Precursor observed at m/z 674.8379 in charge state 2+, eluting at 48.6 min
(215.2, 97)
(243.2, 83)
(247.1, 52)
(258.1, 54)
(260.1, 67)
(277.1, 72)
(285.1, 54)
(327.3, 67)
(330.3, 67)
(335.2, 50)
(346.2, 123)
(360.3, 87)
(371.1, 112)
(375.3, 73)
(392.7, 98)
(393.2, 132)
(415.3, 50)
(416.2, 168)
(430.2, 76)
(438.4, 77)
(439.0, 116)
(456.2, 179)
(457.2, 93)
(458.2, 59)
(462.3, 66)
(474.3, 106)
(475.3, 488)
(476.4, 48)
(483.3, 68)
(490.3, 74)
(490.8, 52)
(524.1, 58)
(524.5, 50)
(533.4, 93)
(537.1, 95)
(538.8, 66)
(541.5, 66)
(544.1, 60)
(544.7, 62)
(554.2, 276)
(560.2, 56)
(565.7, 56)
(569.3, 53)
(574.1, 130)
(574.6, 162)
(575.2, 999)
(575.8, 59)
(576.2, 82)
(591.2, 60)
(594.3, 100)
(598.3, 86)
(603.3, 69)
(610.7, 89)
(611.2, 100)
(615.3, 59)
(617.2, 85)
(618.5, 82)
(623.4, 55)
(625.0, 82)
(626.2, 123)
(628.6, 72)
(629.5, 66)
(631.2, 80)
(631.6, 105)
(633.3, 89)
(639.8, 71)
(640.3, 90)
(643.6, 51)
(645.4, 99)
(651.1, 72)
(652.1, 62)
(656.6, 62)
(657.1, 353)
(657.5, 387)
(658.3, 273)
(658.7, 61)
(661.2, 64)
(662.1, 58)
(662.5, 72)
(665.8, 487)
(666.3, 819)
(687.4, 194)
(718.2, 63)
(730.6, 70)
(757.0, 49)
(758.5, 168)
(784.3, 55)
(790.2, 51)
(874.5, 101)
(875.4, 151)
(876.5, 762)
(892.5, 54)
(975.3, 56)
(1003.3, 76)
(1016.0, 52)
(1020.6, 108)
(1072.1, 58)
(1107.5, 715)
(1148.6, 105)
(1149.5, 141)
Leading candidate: LSDM[Oxidation]QALVEAQK
Chance of being right: 0.99
Modifications: oxidation on M4
Formula: C56H97N15O21S
Precursor mass error: -6.8 ppm
Backbone bonds with an ion: 6 of 11
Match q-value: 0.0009
Protein match: Cell division cycle 5-like protein (AB1Y20_020707, A0AB34K070)
Precursor neutral mass: 1347.661 Da
Identified fragments:
- 258.1: y2-NH3+
- 346.2: y3+
- 475.3: y4+
- 476.4: y4+ 13C
- 575.2: y10++
- 591.2: b5+
- 618.5: y11++
- 645.4: b6-NH3+
- 662.5: b6+
- 666.3: parent-H2O++
- 687.4: y6+
- 758.5: y7+
- 874.5: b8+
- 1148.6: y10+

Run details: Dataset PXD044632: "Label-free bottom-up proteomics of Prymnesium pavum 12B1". The sample analysed here came from Prymnesium parvum. Conditions of this sample: strain: 12B1; material: lyophilized cell pellet; extract: tryptic peptides (urea/SDS lysate). For digestion, trypsin was used. Precursors were fragmented using CID; instrument: Orbitrap Fusion. Fragment m/z values are accurate only to about 0.5.